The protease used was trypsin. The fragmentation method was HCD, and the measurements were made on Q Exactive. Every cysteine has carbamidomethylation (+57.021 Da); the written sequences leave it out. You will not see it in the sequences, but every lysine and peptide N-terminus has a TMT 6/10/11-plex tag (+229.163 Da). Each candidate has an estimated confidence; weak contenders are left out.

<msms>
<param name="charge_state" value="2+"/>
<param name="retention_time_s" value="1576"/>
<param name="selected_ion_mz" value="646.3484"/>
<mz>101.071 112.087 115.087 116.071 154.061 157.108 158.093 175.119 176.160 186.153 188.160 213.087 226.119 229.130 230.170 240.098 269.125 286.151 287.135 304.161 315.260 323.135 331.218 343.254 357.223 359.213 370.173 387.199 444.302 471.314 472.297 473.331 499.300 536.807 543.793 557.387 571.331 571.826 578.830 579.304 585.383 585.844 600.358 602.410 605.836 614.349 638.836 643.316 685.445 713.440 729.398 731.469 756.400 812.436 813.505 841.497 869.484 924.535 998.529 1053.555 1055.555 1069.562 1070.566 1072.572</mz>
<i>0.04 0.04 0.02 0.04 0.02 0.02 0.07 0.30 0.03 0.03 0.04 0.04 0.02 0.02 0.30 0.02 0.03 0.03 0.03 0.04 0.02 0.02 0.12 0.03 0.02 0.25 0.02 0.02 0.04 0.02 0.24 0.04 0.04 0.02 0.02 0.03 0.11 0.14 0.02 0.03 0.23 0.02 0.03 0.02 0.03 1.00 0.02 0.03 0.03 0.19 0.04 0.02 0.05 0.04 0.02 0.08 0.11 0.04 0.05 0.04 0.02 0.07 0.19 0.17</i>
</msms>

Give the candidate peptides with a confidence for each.
ELLQQM(+15.99)ER
Match confidence: very strong, 99%

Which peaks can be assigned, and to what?
mz,ion
175.119,y1
304.161,y2
359.213,b1
472.297,b2
585.383,b3
713.440,b4
841.497,b5
157.108,y1-H2O
158.093,y1-NH3
286.151,y2-H2O
287.135,y2-NH3
387.199,y3-CH4SO
643.316,y5-CH4SO
756.400,y6-CH4SO
869.484,y7-CH4SO
924.535,b6-CH4SO
331.218,a1
444.302,a2
557.387,a3
685.445,a4
813.505,a5
614.349,prec-CH4SO^2+
101.071,immonium Q
112.087,immonium R-NH3
230.170,whole tag

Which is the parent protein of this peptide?
Glutathione S-transferase LANCL1 (Lancl1, O89112), residues 42 to 49.

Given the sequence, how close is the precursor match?
With a calculated m/z of 646.3475, the error comes to +1.4 ppm.

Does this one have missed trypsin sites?
There are none.

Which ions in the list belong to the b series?
b1, b2, b3, b4 and b5.